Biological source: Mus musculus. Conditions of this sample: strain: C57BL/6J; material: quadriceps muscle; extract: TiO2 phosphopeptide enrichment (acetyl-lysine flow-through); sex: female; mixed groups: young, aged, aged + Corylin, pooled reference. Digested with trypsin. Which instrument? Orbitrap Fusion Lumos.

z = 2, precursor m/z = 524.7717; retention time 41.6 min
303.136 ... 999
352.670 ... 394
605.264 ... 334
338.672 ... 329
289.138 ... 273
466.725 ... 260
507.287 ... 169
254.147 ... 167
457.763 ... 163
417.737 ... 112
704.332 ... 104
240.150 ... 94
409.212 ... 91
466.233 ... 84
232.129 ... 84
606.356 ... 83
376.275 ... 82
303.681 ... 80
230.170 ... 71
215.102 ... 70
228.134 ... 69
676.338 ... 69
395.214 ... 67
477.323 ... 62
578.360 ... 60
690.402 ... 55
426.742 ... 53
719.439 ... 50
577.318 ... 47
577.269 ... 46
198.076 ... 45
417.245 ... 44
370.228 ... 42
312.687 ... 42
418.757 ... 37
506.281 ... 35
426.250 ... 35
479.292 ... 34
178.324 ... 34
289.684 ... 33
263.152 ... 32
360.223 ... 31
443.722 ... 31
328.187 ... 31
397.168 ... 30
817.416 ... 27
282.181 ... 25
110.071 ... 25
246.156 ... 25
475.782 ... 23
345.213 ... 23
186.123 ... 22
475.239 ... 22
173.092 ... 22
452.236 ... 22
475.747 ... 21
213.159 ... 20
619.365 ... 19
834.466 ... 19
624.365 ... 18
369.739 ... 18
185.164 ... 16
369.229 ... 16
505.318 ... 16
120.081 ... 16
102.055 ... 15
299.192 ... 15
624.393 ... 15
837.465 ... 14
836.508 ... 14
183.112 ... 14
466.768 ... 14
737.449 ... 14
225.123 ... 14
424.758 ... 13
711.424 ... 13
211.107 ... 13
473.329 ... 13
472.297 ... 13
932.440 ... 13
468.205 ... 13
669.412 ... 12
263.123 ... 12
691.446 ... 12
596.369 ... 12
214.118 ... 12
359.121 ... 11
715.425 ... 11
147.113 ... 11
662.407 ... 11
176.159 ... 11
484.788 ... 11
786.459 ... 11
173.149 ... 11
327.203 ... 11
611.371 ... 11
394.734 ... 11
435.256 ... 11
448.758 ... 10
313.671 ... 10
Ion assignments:
232.129: y2
345.213: y3
397.168: b1
468.205: b2
605.264: b3
704.332: b4
352.670: b4^2+
817.416: b5
409.212: b5^2+
466.233: b6^2+
214.118: y2-H2O
215.102: y2-NH3
327.203: y3-H2O
328.187: y3-NH3
370.228: b2-H3PO4
507.287: b3-H3PO4
606.356: b4-H3PO4
303.681: b4-H3PO4^2+
719.439: b5-H3PO4
360.223: b5-H3PO4^2+
417.245: b6-H3PO4^2+
577.269: a3
676.338: a4
475.782: prec-H3PO4^2+
110.071: Imm-H
230.170: tag ion
Peptide: (tmt)-S(ph)AHVLNV
Posterior probability: 0.99
PTMs: a TMT 6/10/11-plex tag on the N-terminus and phosphorylation on S1
Calculated monoisotopic mass: 1047.5317 Da
Bond coverage: 6 of 6
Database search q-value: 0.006
Species: Mus musculus
Observed mass: 1047.529 Da
Order not fixed by the main ion series: none